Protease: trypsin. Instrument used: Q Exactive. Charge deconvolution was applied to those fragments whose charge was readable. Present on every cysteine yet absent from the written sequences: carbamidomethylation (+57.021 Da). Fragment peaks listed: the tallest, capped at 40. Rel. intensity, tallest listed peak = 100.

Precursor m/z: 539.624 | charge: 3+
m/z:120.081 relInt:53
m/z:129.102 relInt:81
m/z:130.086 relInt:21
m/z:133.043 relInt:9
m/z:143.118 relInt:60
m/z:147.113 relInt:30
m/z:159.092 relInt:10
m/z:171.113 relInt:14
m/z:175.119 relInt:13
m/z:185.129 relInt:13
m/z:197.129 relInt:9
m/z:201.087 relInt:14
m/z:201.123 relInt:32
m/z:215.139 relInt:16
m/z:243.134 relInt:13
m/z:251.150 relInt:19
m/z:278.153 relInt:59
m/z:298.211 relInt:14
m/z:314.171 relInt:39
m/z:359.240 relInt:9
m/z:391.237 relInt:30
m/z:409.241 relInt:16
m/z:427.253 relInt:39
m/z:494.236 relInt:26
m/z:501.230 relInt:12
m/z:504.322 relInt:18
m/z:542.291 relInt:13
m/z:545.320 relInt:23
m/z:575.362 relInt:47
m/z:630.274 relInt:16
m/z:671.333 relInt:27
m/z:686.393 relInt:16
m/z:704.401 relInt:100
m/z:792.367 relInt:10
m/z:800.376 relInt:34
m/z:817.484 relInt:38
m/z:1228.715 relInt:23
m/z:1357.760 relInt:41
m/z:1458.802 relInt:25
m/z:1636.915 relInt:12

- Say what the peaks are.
  129.10 -> y1-H2O, 130.09 -> y1-NH3, 143.12 -> a2, 147.11 -> y1, 171.11 -> b2, 185.13 -> int. AL, 201.09 -> int. EA, 215.14 -> int. EL-CO, 243.13 -> int. EL, 278.15 -> y2, 298.21 -> int. ALI, 314.17 -> int. LEA, 391.24 -> y3, 409.24 -> y7++, 427.25 -> int. LEAL, 501.23 -> int. KENE, 504.32 -> y4, 542.29 -> b5, 575.36 -> y5, 671.33 -> b6, 686.39 -> y6-H2O, 704.40 -> y6, 800.38 -> b7, 817.48 -> y7

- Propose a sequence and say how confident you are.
  GLKENEELEALIMK, probability 99%